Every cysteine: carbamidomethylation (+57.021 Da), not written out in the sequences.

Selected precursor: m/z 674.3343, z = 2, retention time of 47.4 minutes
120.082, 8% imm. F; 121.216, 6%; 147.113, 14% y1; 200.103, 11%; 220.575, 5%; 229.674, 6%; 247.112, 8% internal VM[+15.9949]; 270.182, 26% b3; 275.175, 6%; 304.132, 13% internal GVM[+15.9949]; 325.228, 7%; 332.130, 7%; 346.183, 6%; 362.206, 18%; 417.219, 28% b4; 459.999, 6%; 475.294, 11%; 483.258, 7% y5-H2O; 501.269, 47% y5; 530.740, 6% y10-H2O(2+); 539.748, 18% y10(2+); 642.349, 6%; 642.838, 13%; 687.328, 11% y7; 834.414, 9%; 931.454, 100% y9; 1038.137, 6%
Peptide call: LGVM[+15.9949]PFGEPGAEK
P(correct): 99%
Modified residues: oxidation on M4
Bond coverage: 5 of 12
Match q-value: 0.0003
Protein match: Probable alpha-fucosidase A (afcA, Q2USL3)
Position in protein: 40-52
Neutral mass: 1346.654 Da

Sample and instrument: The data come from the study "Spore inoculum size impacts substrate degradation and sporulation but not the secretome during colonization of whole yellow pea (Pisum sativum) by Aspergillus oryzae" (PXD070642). Species in the dataset: Lathyrus oleraceus and Aspergillus oryzae RIB40. Conditions of this sample: material: aqueous extract of colonized pea; time: 7 days; medium: whole yellow pea (solid-state fermentation). Enzyme: trypsin. Data acquired on Orbitrap Exploris 480.